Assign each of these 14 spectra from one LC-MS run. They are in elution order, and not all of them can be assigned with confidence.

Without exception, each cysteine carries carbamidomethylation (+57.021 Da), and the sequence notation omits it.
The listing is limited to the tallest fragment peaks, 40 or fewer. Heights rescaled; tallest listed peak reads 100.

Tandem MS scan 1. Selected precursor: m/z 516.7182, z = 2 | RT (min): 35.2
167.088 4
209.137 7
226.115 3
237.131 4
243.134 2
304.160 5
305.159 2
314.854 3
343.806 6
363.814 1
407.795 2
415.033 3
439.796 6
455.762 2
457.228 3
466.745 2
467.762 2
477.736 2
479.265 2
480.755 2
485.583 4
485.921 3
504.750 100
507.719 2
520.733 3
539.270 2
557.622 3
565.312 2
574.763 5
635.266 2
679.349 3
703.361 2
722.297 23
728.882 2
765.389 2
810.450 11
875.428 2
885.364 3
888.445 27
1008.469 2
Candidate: FYSSEDER
Match confidence: probable, 90%
PTMs: none
Calculated monoisotopic mass: 1031.4196 Da
Bond coverage: 4 of 7
Protein match: Type III restriction-modification system subunit M (CSP5_1793, A0A1N5WEP3)
Residues: 111-118
Fragment ions:
167.088 4 ?
209.137 7 ?
226.115 3 ?
237.131 4 ?
243.134 2 ?
304.160 5 y(2)
305.159 2 ?
314.854 3 ?
343.806 6 ?
363.814 1 ?
407.795 2 ?
415.033 3 ?
439.796 6 ?
455.762 2 ?
457.228 3 ?
466.745 2 ?
467.762 2 ?
477.736 2 ?
479.265 2 ?
480.755 2 ?
485.583 4 ?
485.921 3 ?
504.750 100 ?
507.719 2 p-H2O^2
520.733 3 ?
539.270 2 ?
557.622 3 ?
565.312 2 ?
574.763 5 ?
635.266 2 y(5)
679.349 3 ?
703.361 2 ?
722.297 23 y(6)
728.882 2 ?
765.389 2 ?
810.450 11 ?
875.428 2 ?
885.364 3 y(7)
888.445 27 ?
1008.469 2 ?

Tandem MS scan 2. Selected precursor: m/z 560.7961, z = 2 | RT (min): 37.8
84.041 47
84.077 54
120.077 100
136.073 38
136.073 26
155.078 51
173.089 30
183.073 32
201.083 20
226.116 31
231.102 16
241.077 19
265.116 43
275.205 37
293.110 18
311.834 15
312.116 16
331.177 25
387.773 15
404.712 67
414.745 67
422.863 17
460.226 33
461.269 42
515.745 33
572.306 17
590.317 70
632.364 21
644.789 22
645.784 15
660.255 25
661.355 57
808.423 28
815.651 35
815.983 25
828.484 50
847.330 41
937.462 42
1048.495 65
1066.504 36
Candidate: YEPVKEEVK
Match confidence: probable, 90%
PTMs: none
Calculated monoisotopic mass: 1119.5812 Da
Bond coverage: 2 of 8
Protein match: peptidylprolyl isomerase (CPM_1476, A0A1N5VTK7)
Residues: 221-229
Fragment ions:
84.041 47 ?
84.077 54 ?
120.077 100 ?
136.073 38 ?
136.073 26 Y immonium
155.078 51 ?
173.089 30 ?
183.073 32 ?
201.083 20 ?
226.116 31 ?
231.102 16 ?
241.077 19 ?
265.116 43 a(2)
275.205 37 ?
293.110 18 b(2)
311.834 15 ?
312.116 16 ?
331.177 25 ?
387.773 15 ?
404.712 67 ?
414.745 67 y(7)^2
422.863 17 ?
460.226 33 ?
461.269 42 ?
515.745 33 ?
572.306 17 ?
590.317 70 ?
632.364 21 y(5)
644.789 22 ?
645.784 15 ?
660.255 25 ?
661.355 57 ?
808.423 28 ?
815.651 35 ?
815.983 25 ?
828.484 50 y(7)
847.330 41 ?
937.462 42 ?
1048.495 65 ?
1066.504 36 ?

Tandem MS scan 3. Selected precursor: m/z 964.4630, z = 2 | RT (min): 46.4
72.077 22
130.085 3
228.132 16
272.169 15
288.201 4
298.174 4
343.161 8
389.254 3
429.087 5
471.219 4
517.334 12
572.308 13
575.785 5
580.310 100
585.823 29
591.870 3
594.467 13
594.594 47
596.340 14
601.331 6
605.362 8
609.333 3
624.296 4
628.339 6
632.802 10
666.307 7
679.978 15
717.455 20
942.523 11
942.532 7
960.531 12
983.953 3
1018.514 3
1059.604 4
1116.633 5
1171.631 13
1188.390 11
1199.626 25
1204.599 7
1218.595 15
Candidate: EVNTENVGIEAGPVEKNE
Match confidence: uncertain, 60%
Also possible: something unlisted (uncertain, 40%)
Fragment ions:
72.077 22 ?
130.085 3 ?
228.132 16 ?
272.169 15 ?
288.201 4 ?
298.174 4 ?
343.161 8 b(3)
389.254 3 ?
429.087 5 ?
471.219 4 ?
517.334 12 ?
572.308 13 ?
575.785 5 ?
580.310 100 ?
585.823 29 ?
591.870 3 ?
594.467 13 ?
594.594 47 ?
596.340 14 ?
601.331 6 ?
605.362 8 ?
609.333 3 ?
624.296 4 ?
628.339 6 ?
632.802 10 ?
666.307 7 ?
679.978 15 ?
717.455 20 ?
942.523 11 ?
942.532 7 ?
960.531 12 ?
983.953 3 ?
1018.514 3 ?
1059.604 4 ?
1116.633 5 ?
1171.631 13 ?
1188.390 11 ?
1199.626 25 ?
1204.599 7 ?
1218.595 15 ?

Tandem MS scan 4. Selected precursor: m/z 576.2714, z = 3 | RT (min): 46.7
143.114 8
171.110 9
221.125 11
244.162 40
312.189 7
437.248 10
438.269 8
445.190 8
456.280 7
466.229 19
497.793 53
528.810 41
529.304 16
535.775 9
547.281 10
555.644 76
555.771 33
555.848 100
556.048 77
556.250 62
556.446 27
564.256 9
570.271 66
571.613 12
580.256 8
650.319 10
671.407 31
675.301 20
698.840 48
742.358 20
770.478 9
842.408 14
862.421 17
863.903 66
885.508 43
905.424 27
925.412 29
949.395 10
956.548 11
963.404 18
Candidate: ENSPEEAKEFEYVR
Match confidence: probable, 90%
PTMs: none
Calculated monoisotopic mass: 1725.7846 Da
Bond coverage: 5 of 13
Protein match: DNA-directed RNA polymerase subunit Rpo4 (rpo4, A0A1R4A5I5)
Residues: 20-33
Fragment ions:
143.114 8 ?
171.110 9 ?
221.125 11 ?
244.162 40 ?
312.189 7 ?
437.248 10 y(3)
438.269 8 ?
445.190 8 ?
456.280 7 ?
466.229 19 y(11)^3
497.793 53 ?
528.810 41 ?
529.304 16 ?
535.775 9 ?
547.281 10 ?
555.644 76 ?
555.771 33 ?
555.848 100 ?
556.048 77 ?
556.250 62 ?
556.446 27 ?
564.256 9 ?
570.271 66 p-H2O^3
571.613 12 ?
580.256 8 ?
650.319 10 y(10)^2
671.407 31 ?
675.301 20 ?
698.840 48 y(11)^2
742.358 20 y(12)^2
770.478 9 ?
842.408 14 y(6)
862.421 17 ?
863.903 66 p^2
885.508 43 ?
905.424 27 ?
925.412 29 ?
949.395 10 ?
956.548 11 ?
963.404 18 ?

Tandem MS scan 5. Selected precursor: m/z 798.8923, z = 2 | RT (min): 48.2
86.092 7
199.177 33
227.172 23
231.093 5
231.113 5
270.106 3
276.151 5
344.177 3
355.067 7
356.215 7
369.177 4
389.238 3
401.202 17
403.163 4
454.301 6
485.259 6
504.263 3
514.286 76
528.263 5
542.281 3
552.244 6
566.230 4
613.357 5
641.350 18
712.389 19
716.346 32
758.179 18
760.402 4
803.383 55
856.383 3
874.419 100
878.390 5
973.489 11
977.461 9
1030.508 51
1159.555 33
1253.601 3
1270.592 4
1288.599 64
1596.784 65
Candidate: TEIYIVEGDSAGGSAK
Match confidence: probable, 90%
PTMs: none
Calculated monoisotopic mass: 1595.7679 Da
Bond coverage: 4 of 15
Protein match: DNA topoisomerase (ATP-hydrolyzing) (CPM_0588, A0A1N5TKJ0)
Residues: 435-450
Fragment ions:
86.092 7 ?
199.177 33 ?
227.172 23 ?
231.093 5 b(2)
231.113 5 ?
270.106 3 ?
276.151 5 ?
344.177 3 b(3)
355.067 7 ?
356.215 7 ?
369.177 4 ?
389.238 3 ?
401.202 17 ?
403.163 4 ?
454.301 6 ?
485.259 6 ?
504.263 3 ?
514.286 76 ?
528.263 5 ?
542.281 3 ?
552.244 6 ?
566.230 4 ?
613.357 5 ?
641.350 18 ?
712.389 19 ?
716.346 32 ?
758.179 18 ?
760.402 4 ?
803.383 55 ?
856.383 3 ?
874.419 100 ?
878.390 5 y(10)
973.489 11 ?
977.461 9 y(11)
1030.508 51 ?
1159.555 33 ?
1253.601 3 y(13)
1270.592 4 ?
1288.599 64 ?
1596.784 65 p

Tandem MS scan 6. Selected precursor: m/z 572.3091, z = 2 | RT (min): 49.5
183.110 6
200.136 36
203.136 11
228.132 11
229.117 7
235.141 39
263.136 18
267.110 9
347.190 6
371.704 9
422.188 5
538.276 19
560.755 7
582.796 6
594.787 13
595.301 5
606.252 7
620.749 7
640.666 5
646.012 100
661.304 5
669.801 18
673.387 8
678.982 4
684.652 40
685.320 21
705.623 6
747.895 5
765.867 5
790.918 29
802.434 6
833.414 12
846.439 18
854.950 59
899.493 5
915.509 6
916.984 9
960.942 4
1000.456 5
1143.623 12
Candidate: DILEAASTPVK
Match confidence: probable, 90%
PTMs: none
Calculated monoisotopic mass: 1142.6183 Da
Bond coverage: 3 of 10
Fragment ions:
183.110 6 ?
200.136 36 ?
203.136 11 ?
228.132 11 ?
229.117 7 b(2)
235.141 39 ?
263.136 18 ?
267.110 9 ?
347.190 6 ?
371.704 9 ?
422.188 5 ?
538.276 19 ?
560.755 7 ?
582.796 6 ?
594.787 13 ?
595.301 5 b(6)-H2O
606.252 7 ?
620.749 7 ?
640.666 5 ?
646.012 100 ?
661.304 5 ?
669.801 18 ?
673.387 8 y(7)
678.982 4 ?
684.652 40 ?
685.320 21 ?
705.623 6 ?
747.895 5 ?
765.867 5 ?
790.918 29 ?
802.434 6 y(8)
833.414 12 ?
846.439 18 ?
854.950 59 ?
899.493 5 ?
915.509 6 y(9)
916.984 9 ?
960.942 4 ?
1000.456 5 ?
1143.623 12 p

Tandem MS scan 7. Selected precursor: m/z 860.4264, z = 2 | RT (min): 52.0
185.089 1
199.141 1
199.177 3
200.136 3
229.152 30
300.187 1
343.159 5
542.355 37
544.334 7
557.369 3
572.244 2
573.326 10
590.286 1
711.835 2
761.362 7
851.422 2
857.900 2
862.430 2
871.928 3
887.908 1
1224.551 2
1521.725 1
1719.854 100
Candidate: VVTPVSSSDALEEVCK
Match confidence: uncertain, 60%
Also possible: something unlisted (uncertain, 40%)
Fragment ions:
185.089 1 ?
199.141 1 b(2)
199.177 3 ?
200.136 3 ?
229.152 30 ?
300.187 1 b(3)
343.159 5 ?
542.355 37 ?
544.334 7 ?
557.369 3 ?
572.244 2 ?
573.326 10 ?
590.286 1 ?
711.835 2 ?
761.362 7 y(14)^2
851.422 2 p-H2O^2
857.900 2 ?
862.430 2 ?
871.928 3 ?
887.908 1 ?
1224.551 2 y(11)
1521.725 1 y(14)
1719.854 100 p

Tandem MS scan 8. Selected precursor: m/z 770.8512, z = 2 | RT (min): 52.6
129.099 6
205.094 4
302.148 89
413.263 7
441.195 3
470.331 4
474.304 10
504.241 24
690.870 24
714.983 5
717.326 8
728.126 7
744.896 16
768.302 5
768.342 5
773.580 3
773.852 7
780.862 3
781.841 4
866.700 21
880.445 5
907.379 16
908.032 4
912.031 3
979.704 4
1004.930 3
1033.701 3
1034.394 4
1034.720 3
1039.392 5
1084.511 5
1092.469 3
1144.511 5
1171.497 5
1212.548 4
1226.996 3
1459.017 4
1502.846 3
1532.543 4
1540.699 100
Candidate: IAPDYGSPEFGEMK
Match confidence: uncertain, 60%
Also possible: something unlisted (uncertain, 40%)
Fragment ions:
129.099 6 ?
205.094 4 ?
302.148 89 ?
413.263 7 ?
441.195 3 ?
470.331 4 ?
474.304 10 ?
504.241 24 ?
690.870 24 ?
714.983 5 ?
717.326 8 ?
728.126 7 ?
744.896 16 ?
768.302 5 ?
768.342 5 ?
773.580 3 ?
773.852 7 ?
780.862 3 ?
781.841 4 ?
866.700 21 ?
880.445 5 ?
907.379 16 y(8)-NH3
908.032 4 ?
912.031 3 ?
979.704 4 ?
1004.930 3 ?
1033.701 3 ?
1034.394 4 ?
1034.720 3 ?
1039.392 5 ?
1084.511 5 ?
1092.469 3 ?
1144.511 5 y(10)
1171.497 5 ?
1212.548 4 ?
1226.996 3 ?
1459.017 4 ?
1502.846 3 ?
1532.543 4 ?
1540.699 100 p

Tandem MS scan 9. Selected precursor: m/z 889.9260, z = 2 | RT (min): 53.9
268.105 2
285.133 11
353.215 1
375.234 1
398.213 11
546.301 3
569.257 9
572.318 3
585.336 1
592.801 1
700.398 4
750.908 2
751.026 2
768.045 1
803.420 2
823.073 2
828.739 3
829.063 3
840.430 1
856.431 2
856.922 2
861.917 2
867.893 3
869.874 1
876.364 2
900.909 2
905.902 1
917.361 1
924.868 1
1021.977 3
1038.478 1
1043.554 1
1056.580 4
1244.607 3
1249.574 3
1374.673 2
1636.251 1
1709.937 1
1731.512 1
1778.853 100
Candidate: EYLESNDIDPEVVTR
Match confidence: probable, 90%
PTMs: none
Calculated monoisotopic mass: 1777.8370 Da
Bond coverage: 4 of 14
Protein match: HD superfamily phosphohydrolase (CSP5_1082, A0A1N5UR86)
Residues: 126-140
Fragment ions:
268.105 2 ?
285.133 11 ?
353.215 1 ?
375.234 1 y(3)
398.213 11 ?
546.301 3 ?
569.257 9 ?
572.318 3 ?
585.336 1 y(5)-H2O
592.801 1 ?
700.398 4 y(6)
750.908 2 ?
751.026 2 ?
768.045 1 ?
803.420 2 ?
823.073 2 ?
828.739 3 ?
829.063 3 ?
840.430 1 ?
856.431 2 ?
856.922 2 ?
861.917 2 ?
867.893 3 ?
869.874 1 ?
876.364 2 ?
900.909 2 ?
905.902 1 ?
917.361 1 ?
924.868 1 ?
1021.977 3 ?
1038.478 1 ?
1043.554 1 y(9)
1056.580 4 ?
1244.607 3 y(11)
1249.574 3 ?
1374.673 2 ?
1636.251 1 ?
1709.937 1 ?
1731.512 1 ?
1778.853 100 p

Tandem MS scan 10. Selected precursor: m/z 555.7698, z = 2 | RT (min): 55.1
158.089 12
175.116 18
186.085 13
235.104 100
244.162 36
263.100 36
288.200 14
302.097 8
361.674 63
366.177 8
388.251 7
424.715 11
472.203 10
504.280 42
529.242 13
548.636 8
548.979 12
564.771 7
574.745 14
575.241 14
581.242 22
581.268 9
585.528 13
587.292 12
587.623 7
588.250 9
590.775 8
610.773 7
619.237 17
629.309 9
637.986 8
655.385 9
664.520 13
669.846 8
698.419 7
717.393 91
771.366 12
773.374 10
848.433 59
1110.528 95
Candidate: DFMGGVPYPK
Match confidence: probable, 90%
PTMs: none
Calculated monoisotopic mass: 1109.5216 Da
Bond coverage: 4 of 9
Protein match: Large ribosomal subunit protein uL16 (rpl10e, A0A1N5VNM6)
Residues: 21-30
Fragment ions:
158.089 12 ?
175.116 18 ?
186.085 13 ?
235.104 100 a(2)
244.162 36 y(2)
263.100 36 b(2)
288.200 14 ?
302.097 8 ?
361.674 63 ?
366.177 8 ?
388.251 7 ?
424.715 11 y(8)^2
472.203 10 ?
504.280 42 y(4)
529.242 13 ?
548.636 8 ?
548.979 12 ?
564.771 7 ?
574.745 14 ?
575.241 14 ?
581.242 22 ?
581.268 9 ?
585.528 13 ?
587.292 12 ?
587.623 7 ?
588.250 9 ?
590.775 8 ?
610.773 7 ?
619.237 17 ?
629.309 9 ?
637.986 8 ?
655.385 9 ?
664.520 13 ?
669.846 8 ?
698.419 7 ?
717.393 91 y(7)
771.366 12 ?
773.374 10 ?
848.433 59 y(8)
1110.528 95 p

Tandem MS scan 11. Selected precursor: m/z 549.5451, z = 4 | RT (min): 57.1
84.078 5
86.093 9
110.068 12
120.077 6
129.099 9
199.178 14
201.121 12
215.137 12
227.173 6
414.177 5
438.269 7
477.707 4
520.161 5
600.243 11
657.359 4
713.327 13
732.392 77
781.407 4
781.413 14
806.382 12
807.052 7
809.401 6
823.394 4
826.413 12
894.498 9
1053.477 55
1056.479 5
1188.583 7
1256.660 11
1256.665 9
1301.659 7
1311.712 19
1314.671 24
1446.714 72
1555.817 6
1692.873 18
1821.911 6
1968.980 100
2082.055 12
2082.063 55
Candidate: LLFEHGEIPQHIIDDYKK
Match confidence: secure, 99%
PTMs: none
Calculated monoisotopic mass: 2194.1423 Da
Bond coverage: 10 of 17
Protein match: Elongation factor 1-alpha (tuf, A0A1N5VKZ6)
Residues: 27-44
Fragment ions:
84.078 5 ?
86.093 9 ?
110.068 12 ?
120.077 6 ?
129.099 9 ?
199.178 14 a(2)
201.121 12 ?
215.137 12 ?
227.173 6 b(2)
414.177 5 FEH internal
438.269 7 y(3)
477.707 4 ?
520.161 5 ?
600.243 11 ?
657.359 4 ?
713.327 13 ?
732.392 77 p^3
781.407 4 y(6)
781.413 14 ?
806.382 12 ?
807.052 7 ?
809.401 6 ?
823.394 4 ?
826.413 12 b(7)
894.498 9 y(7)
1053.477 55 ?
1056.479 5 ?
1188.583 7 ?
1256.660 11 ?
1256.665 9 y(10)
1301.659 7 b(11)
1311.712 19 ?
1314.671 24 ?
1446.714 72 ?
1555.817 6 y(13)
1692.873 18 y(14)
1821.911 6 y(15)
1968.980 100 y(16)
2082.055 12 ?
2082.063 55 y(17)

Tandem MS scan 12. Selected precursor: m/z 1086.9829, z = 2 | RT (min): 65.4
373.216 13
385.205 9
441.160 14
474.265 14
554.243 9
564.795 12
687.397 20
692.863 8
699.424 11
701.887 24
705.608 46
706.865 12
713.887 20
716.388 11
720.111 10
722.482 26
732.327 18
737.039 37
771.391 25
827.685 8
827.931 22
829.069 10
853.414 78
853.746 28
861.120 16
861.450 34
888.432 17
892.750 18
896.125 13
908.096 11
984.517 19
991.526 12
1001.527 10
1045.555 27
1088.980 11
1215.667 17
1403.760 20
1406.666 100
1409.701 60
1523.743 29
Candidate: MYEDNGEIVIEADMPGFDK
Match confidence: uncertain, 60%
Also possible: something unlisted (uncertain, 40%)
Fragment ions: none

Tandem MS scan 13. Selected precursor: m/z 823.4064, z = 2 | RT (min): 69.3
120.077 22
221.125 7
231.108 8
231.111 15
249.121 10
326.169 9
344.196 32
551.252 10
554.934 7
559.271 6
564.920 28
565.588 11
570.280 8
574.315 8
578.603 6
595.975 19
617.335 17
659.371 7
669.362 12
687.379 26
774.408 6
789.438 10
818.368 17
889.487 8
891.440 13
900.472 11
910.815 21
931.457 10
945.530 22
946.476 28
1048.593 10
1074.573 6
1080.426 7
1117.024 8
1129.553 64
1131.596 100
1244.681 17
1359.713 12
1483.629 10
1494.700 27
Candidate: ENGLDDIMAIATASPK
Match confidence: uncertain, 60%
Also possible: something unlisted (uncertain, 40%)
Fragment ions:
120.077 22 ?
221.125 7 ?
231.108 8 ?
231.111 15 ?
249.121 10 ?
326.169 9 ?
344.196 32 ?
551.252 10 ?
554.934 7 ?
559.271 6 ?
564.920 28 ?
565.588 11 ?
570.280 8 ?
574.315 8 y(6)
578.603 6 ?
595.975 19 ?
617.335 17 ?
659.371 7 ?
669.362 12 ?
687.379 26 ?
774.408 6 ?
789.438 10 ?
818.368 17 ?
889.487 8 y(9)
891.440 13 ?
900.472 11 ?
910.815 21 ?
931.457 10 ?
945.530 22 ?
946.476 28 ?
1048.593 10 ?
1074.573 6 ?
1080.426 7 ?
1117.024 8 ?
1129.553 64 ?
1131.596 100 ?
1244.681 17 ?
1359.713 12 ?
1483.629 10 ?
1494.700 27 ?

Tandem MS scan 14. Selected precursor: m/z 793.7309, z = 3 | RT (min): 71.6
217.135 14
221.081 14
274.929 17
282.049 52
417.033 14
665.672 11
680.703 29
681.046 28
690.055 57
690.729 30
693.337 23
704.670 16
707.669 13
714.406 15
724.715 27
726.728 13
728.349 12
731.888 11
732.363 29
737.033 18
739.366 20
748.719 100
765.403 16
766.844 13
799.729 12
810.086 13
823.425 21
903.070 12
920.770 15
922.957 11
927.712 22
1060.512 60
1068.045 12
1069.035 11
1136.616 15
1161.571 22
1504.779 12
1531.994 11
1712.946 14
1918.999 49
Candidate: MIDTPFGIPSAEIEIGDFNGKK
Match confidence: uncertain, 60%
Also possible: something unlisted (uncertain, 40%)
Fragment ions:
217.135 14 a(2)
221.081 14 ?
274.929 17 ?
282.049 52 ?
417.033 14 ?
665.672 11 ?
680.703 29 ?
681.046 28 ?
690.055 57 ?
690.729 30 ?
693.337 23 ?
704.670 16 ?
707.669 13 ?
714.406 15 ?
724.715 27 ?
726.728 13 ?
728.349 12 ?
731.888 11 ?
732.363 29 ?
737.033 18 ?
739.366 20 ?
748.719 100 ?
765.403 16 y(7)
766.844 13 ?
799.729 12 ?
810.086 13 ?
823.425 21 ?
903.070 12 ?
920.770 15 ?
922.957 11 ?
927.712 22 ?
1060.512 60 ?
1068.045 12 y(20)^2
1069.035 11 ?
1136.616 15 ?
1161.571 22 ?
1504.779 12 y(14)
1531.994 11 ?
1712.946 14 ?
1918.999 49 y(18)

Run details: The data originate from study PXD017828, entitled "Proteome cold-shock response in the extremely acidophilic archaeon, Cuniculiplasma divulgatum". The sample originates from Cuniculiplasma divulgatum. The study asks how the acidophilic archaeon Cuniculiplasma divulgatum responds to a short cold shock. Triplicate exponential cultures grown at 37 °C were split; one half was placed at 0 °C for 3 h while the other half stayed at 37 °C, and intracellular proteomes were compared by label-free quantification. Cells bead-beaten in ammonium bicarbonate with protease inhibitors; RapiGest denaturation, DTT/iodoacetamide, overnight trypsin digestion; glycophosphorylase B standard spiked; nanoACQUITY UPLC with SYNAPT G2-Si label-free quantification. The sample was digested using trypsin.